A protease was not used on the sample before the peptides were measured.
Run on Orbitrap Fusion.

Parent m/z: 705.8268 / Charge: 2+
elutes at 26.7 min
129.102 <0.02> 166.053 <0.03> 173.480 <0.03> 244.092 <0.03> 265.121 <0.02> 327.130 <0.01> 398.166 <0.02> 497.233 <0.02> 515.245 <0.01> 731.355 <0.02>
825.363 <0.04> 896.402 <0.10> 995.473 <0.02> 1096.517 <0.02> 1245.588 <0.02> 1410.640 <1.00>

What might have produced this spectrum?
AGDATVASEKESVM[Oxidation] (confidence 99%)

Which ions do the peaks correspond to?
166.053	y1
244.092	b3
265.121	y2
398.166	b5-H2O
497.233	b6-H2O
515.245	b6
825.363	y7
896.402	y8
995.473	y9
1096.517	y10
1245.588	b13
1410.640	precursor

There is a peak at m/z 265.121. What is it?
The identity of the m/z 265.121 peak is y2: the last 2 residues (VM), charge 1+.

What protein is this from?
Neutral amino acid transporter B(0) (SLC1A5, Q15758), residues 528 to 541.